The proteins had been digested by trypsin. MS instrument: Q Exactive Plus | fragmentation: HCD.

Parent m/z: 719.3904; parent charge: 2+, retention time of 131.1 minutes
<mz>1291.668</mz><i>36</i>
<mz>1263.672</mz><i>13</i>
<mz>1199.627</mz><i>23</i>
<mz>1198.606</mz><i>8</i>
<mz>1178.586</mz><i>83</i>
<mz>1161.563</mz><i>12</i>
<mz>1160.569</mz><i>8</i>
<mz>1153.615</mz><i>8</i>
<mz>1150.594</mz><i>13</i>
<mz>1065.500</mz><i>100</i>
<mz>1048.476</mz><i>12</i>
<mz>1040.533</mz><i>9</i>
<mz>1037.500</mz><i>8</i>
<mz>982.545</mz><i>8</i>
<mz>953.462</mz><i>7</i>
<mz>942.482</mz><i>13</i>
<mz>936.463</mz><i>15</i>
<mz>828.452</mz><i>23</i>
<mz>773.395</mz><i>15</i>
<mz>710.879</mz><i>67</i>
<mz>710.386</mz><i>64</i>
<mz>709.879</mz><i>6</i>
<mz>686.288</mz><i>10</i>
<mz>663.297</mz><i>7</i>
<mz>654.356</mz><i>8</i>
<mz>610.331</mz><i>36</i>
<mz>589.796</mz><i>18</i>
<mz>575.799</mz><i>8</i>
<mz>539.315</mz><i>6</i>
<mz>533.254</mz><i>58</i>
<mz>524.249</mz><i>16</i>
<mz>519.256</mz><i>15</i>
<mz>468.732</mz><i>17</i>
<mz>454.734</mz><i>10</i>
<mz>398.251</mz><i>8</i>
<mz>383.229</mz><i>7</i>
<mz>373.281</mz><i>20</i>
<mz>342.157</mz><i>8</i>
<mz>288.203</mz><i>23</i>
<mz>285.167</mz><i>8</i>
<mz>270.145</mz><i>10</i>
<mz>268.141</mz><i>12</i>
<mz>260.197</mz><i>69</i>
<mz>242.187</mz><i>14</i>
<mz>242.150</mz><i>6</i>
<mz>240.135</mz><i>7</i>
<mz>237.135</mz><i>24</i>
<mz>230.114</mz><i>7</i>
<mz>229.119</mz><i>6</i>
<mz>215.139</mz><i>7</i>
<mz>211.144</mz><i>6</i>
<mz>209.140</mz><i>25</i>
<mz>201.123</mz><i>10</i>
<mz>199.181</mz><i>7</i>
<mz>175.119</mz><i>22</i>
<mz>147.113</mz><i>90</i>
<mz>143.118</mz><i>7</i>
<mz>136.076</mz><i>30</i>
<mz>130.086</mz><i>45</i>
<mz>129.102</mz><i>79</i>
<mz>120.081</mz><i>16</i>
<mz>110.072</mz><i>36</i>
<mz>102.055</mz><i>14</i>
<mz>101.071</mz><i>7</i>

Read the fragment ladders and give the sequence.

Since the precursor at m/z 719.3904 has charge 2+, its neutral mass is 1436.766 Da.

y series, C-terminal end first, starting from the mass of water plus a proton (19.018):
y1 147.113: +128.095 = K
y2 260.197: +113.084 = L/I
y3 373.281: +113.084 = L/I
y 828.452: +455.171 = a gap, left open
y 1040.533: +212.081 = possibly D + P (order not shown)
y 1153.615: +113.082 = L/I
Step from the final y ion to the whole peptide (MH+): 284.16 = possibly Q + R (order not shown)

With a proton (1.007) as the starting point, the b ladder from the N-terminus reads:
b2 285.167: +284.160 = possibly Q + R (order not shown)
b3 398.251: +113.084 = L/I
b5 610.331: +212.080 = possibly D + P (order not shown)
b6 773.395: +163.064 = Y
b7 936.463: +163.068 = Y
b8 1065.500: +129.037 = E
b9 1178.586: +113.086 = L/I
b10 1291.668: +113.082 = L/I
The whole peptide (MH+ - H2O) lies 128.09 above the last b ion, matching K

Putting the steps together: <gap 284.160>L<gap 212.080>YYELLK. This is not a full sequence. Leu and Ile weigh the same, so both are written L.

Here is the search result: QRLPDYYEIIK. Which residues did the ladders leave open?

Gap 284.160 -> QR (284.160)
Gap 212.080 -> PD (212.080)
Calculated mass 1436.766 Da; observed 1436.766 Da.

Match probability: 0.99
Fragment assignments:
a1 101.071
immonium E 102.055
y1-H2O 129.102
y1-NH3 130.086
immonium Y 136.076
y1 147.113
int(LP) 211.144
y2-H2O 242.187
y2 260.197
b2-NH3 268.141
b2 285.167
y3 373.281
b3 398.251
b7++ 468.732
b8-H2O++ 524.249
b8++ 533.254
b9++ 589.796
b5 610.331
prec-H2O++ 710.386
prec-NH3++ 710.879
b6 773.395
y6 828.452
b7 936.463
a8 1037.500
y8 1040.533
b8-NH3 1048.476
b8 1065.500
a9 1150.594
y9 1153.615
b9-H2O 1160.569
b9-NH3 1161.563
b9 1178.586
a10 1263.672
b10 1291.668